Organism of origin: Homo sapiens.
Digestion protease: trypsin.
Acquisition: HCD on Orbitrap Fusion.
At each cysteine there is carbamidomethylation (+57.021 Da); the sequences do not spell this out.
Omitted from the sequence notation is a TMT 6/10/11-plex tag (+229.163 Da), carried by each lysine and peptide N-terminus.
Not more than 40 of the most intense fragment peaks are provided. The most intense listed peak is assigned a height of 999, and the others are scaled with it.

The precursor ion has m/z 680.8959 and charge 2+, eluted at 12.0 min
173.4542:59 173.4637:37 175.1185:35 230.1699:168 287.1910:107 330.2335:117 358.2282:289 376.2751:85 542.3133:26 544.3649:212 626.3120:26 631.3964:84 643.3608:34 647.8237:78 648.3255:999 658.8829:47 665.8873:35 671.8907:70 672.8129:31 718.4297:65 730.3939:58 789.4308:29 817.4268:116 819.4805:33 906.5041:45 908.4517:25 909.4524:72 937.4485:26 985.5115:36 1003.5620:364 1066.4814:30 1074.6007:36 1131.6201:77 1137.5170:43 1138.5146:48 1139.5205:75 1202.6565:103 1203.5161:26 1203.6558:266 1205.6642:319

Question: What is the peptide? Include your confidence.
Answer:
1) GAPSTSSPAK (99%)

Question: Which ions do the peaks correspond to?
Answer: 376.28 -> y1 | 544.36 -> y3 | 631.40 -> y4 | 718.43 -> y5 | 819.48 -> y6 | 906.50 -> y7 | 1003.56 -> y8 | 1074.60 -> y9 | 287.19 -> b1 | 358.23 -> b2 | 542.31 -> b4 | 643.36 -> b5 | 730.39 -> b6 | 817.43 -> b7 | 985.51 -> b9 | 330.23 -> a2 | 789.43 -> a7 | 671.89 -> p-H2O²⁺ | 230.17 -> intact tag

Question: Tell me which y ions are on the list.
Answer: y1, y3, y4, y5, y6, y7, y8 and y9.

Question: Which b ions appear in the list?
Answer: b1, b2, b4, b5, b6, b7 and b9.

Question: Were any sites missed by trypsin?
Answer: None.

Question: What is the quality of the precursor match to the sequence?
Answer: The theoretical m/z is 680.8955, which gives an error of +0.6 ppm.